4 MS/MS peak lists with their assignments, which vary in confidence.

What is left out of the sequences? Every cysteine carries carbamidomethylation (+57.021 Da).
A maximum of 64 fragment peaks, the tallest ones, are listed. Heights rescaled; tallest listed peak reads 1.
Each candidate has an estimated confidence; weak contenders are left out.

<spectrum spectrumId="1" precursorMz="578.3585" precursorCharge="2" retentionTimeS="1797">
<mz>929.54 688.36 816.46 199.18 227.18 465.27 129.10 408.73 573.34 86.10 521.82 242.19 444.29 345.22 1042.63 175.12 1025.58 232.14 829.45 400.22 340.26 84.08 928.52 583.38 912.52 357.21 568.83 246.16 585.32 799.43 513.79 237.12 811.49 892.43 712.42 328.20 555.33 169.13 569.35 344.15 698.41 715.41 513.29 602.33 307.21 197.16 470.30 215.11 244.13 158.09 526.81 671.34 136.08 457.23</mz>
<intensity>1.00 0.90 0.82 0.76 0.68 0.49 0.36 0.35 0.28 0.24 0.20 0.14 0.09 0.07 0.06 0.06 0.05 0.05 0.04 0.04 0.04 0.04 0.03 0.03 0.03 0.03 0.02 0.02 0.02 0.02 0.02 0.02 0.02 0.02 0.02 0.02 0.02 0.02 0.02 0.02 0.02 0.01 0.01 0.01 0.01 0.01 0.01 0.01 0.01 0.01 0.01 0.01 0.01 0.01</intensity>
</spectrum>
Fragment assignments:
929.54: y8
688.36: y6
816.46: y7
199.18: a2
227.18: b2
465.27: y8^2+
408.73: y7^2+
573.34: y5
86.10: imm(L/I)
521.82: y9^2+
242.19: int. IK
444.29: y4
345.22: y3
1042.63: y9
175.12: y1
232.14: y2
400.22: y7-NH3^2+
340.26: b3
84.08: imm(K-NH3)
583.38: b5
912.52: y8-NH3
357.21: int. IKD
799.43: y7-NH3
811.49: b7
712.42: b6
328.20: y3-NH3
555.33: y5-H2O
569.35: precursor-H2O^2+
344.15: int. DEV
470.30: int. IIKD
215.11: y2-NH3
244.13: int. KD
158.09: y1-NH3
671.34: y6-NH3
457.23: int. DEVL
Best match: IIIKDEVLGR 99%
PTMs: none
Chemical formula: C52H94N14O15
Precursor mass error: +0.1 ppm
Bond coverage: 9 of 9
Protein match: Phosphoserine aminotransferase (serC, A0A2D3L5L3)
Measured neutral mass: 1154.702 Da

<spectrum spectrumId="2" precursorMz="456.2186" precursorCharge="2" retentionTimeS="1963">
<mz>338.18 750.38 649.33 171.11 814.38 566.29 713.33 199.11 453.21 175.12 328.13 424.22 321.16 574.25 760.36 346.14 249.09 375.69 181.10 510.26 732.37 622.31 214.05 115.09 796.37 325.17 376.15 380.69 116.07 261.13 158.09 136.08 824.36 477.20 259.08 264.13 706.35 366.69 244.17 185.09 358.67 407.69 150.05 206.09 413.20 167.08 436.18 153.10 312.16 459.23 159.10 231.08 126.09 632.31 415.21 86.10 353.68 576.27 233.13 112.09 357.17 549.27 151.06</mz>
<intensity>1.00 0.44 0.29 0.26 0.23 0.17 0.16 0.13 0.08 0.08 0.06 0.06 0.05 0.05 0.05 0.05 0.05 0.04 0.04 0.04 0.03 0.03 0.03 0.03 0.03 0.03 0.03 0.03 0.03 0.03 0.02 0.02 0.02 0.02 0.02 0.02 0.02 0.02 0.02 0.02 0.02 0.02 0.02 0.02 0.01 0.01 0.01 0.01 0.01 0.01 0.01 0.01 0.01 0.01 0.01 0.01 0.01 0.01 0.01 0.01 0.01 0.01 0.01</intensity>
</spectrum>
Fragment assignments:
338.18: y2
750.38: y6-CH4SO
649.33: y5-CH4SO
171.11: a2
814.38: y6
566.29: y4
713.33: y5
199.11: b2
453.21: y3
175.12: y1
328.13: b3-H2O
424.22: precursor-CH4SO^2+
321.16: y2-NH3
574.25: b5
346.14: b3
249.09: int. TM(+15.99)
375.69: y6-CH4SO^2+
181.10: b2-H2O
510.26: b5-CH4SO
796.37: y6-H2O
325.17: y5-CH4SO^2+
376.15: int. M(+15.99)LD
261.13: int. M(+15.99)L
158.09: y1-NH3
136.08: imm(Y)
477.20: int. TM(+15.99)LD
407.69: y6^2+
436.18: y3-NH3
459.23: b4
231.08: int. TM(+15.99)-H2O
86.10: imm(L/I)
233.13: int. M(+15.99)L-CO
112.09: imm(R-NH3)
357.17: y5^2+
549.27: y4-NH3
Best match: PTM(+15.99)LDYR 99%
PTMs: oxidation on M3
Chemical formula: C39H62N10O13S
Precursor mass error: +0.9 ppm
Bond coverage: 6 of 6
Protein match: Phosphoserine aminotransferase (serC, A0A2D3L5L3)
Measured neutral mass: 910.423 Da

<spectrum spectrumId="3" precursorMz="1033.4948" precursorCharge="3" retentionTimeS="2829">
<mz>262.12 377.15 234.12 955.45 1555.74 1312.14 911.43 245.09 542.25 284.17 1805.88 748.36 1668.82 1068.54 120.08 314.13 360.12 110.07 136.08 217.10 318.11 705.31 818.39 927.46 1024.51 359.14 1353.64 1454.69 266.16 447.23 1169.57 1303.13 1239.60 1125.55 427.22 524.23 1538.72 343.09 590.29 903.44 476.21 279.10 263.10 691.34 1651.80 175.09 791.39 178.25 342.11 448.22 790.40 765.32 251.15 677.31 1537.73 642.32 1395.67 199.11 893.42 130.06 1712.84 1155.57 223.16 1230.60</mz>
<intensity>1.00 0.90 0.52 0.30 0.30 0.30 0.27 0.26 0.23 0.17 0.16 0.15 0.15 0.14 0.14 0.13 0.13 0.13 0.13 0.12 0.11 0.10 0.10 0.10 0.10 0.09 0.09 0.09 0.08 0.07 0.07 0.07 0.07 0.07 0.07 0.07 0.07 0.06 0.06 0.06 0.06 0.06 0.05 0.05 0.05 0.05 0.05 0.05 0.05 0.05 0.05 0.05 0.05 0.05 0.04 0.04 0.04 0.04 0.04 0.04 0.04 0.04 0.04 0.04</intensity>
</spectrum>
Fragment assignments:
262.12: b2
377.15: b3
234.12: a2
1555.74: y13
1312.14: y22^2+
911.43: y7
245.09: b2-NH3
542.25: int. PTDLD
284.17: y2
1805.88: y15
748.36: y6
1668.82: y14
120.08: imm(F)
314.13: int. PTD
360.12: b3-NH3
110.07: imm(H)
136.08: imm(Y)
705.31: int. PTDLDY
1024.51: y8
359.14: b3-H2O
1353.64: y11
1454.69: y12
266.16: y2-H2O
447.23: y3
1303.13: y22-H2O^2+
1239.60: y10
1125.55: y9
427.22: int. PTDL
1538.72: y13-NH3
590.29: y4
903.44: y15^2+
476.21: b4
279.10: int. DY
263.10: int. FD
691.34: y5
1651.80: y14-NH3
448.22: a4
251.15: int. LH
1537.73: y13-H2O
199.11: int. PT
893.42: y7-H2O
1155.57: y19^2+
223.16: int. LH-CO
Best match: NFDVPTDLDYLHITTNNTIYGTE(+14.02)YHK 90%
PTMs: methylation on E23
Chemical formula: C140H204N34O46
Precursor mass error: -1.4 ppm
Bond coverage: 18 of 25
Protein match: Phosphoserine aminotransferase (serC, A0A2D3L5L3)
Measured neutral mass: 3097.463 Da

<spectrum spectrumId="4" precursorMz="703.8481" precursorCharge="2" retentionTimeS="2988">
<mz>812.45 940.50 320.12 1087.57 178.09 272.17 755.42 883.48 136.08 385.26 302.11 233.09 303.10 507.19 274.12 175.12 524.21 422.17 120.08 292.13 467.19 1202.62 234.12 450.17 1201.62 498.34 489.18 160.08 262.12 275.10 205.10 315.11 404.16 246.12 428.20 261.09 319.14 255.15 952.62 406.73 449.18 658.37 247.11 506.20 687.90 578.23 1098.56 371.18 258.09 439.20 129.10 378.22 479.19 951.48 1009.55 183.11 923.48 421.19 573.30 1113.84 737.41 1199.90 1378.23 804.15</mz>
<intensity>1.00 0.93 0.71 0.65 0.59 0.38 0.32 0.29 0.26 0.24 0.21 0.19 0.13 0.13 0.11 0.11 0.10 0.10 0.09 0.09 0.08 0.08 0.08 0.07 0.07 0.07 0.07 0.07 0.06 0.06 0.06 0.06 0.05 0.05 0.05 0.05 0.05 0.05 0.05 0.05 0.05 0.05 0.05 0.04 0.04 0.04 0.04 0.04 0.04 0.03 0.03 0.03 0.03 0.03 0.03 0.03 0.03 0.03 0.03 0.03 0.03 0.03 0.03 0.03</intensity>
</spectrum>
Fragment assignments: no ion series assigned
Best match: no peptide assigned
Measured neutral mass: 1405.682 Da

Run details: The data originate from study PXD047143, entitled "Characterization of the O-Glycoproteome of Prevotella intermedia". Sample species: Prevotella intermedia ATCC 25611 = DSM 20706. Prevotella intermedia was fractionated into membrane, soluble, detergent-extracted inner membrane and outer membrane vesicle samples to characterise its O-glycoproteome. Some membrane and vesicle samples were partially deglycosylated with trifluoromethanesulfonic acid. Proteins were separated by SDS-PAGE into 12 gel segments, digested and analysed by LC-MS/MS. Enzymatic digestion was performed using trypsin. Instrument = Orbitrap Fusion Lumos.